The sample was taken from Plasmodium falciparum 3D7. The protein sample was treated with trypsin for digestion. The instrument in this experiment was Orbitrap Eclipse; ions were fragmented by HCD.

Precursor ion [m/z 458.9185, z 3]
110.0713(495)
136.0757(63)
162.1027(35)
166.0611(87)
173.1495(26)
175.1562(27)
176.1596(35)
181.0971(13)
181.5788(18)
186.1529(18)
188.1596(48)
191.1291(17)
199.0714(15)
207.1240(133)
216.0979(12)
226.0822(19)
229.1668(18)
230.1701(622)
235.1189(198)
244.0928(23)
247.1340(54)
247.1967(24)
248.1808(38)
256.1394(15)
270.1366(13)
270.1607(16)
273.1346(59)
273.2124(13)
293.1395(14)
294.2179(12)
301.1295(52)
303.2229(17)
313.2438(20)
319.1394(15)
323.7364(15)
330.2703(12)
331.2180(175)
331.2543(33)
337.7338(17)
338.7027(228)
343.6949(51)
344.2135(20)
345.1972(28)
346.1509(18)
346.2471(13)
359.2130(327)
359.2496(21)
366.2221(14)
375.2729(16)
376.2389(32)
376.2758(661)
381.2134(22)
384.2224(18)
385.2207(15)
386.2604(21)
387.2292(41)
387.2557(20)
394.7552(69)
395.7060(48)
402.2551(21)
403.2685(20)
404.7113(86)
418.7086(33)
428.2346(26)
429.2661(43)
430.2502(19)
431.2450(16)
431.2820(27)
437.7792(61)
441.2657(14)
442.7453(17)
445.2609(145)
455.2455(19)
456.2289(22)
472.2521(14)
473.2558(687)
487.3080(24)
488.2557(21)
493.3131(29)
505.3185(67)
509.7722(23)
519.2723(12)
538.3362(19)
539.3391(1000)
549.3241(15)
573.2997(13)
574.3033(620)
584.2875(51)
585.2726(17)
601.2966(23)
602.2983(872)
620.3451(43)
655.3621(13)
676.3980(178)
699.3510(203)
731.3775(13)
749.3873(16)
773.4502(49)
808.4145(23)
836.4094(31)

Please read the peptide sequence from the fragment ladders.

Precursor m/z = 458.9185, charge = 3+, neutral mass = 1373.734 Da.

For the y series, read from the C-terminus and start from water plus a proton (19.018):
y1 376.2758: +357.2580 = K(+229.16)
y2 539.3391: +163.0633 = Y
y3 676.3980: +137.0589 = H
y4 773.4502: +97.0522 = P
From the final y ion to the whole peptide (MH+): 601.29 = an unresolved gap

The b series is read from the N-terminus and starts from a proton (1.007):
b1 359.2130: +358.2057 = E with the terminal +229.16
b2 473.2558: +114.0428 = N
b3 602.2983: +129.0425 = E
b4 699.3510: +97.0527 = P
b5 836.4094: +137.0584 = H
Beyond the last b ion, up to the whole peptide (MH+, less water): 520.32 = possibly K(+229.16) + Y

The sequence assigned to this spectrum is [+229.1629]-ENEPHYK[+229.1629], and its computed mass is 1373.735 Da.

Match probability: 0.99
Peak identities: {"539.3391": "y2+", "602.2983": "b3+", "473.2558": "b2+", "376.2758": "y1+", "230.1701": "whole tag", "574.3033": "a3+", "110.0713": "Imm-H", "359.2130": "b1+", "338.7027": "y3++", "699.3510": "b4+", "235.1189": "PH internal", "676.3980": "y3+", "331.2180": "a1+", "445.2609": "a2+", "207.1240": "PH-CO internal", "136.0757": "Imm-Y", "273.1346": "HY-CO internal", "301.1295": "HY internal", "584.2875": "b3-H2O+", "773.4502": "y4+", "387.2292": "y4++", "418.7086": "b5++", "836.4094": "b5+", "244.0928": "NE internal", "808.4145": "a5+", "456.2289": "b2-NH3+", "359.2496": "y1-NH3+", "226.0822": "NE-H2O internal", "455.2455": "b2-H2O+", "442.7453": "y5-H2O++", "585.2726": "b3-NH3+", "216.0979": "NE-CO internal"}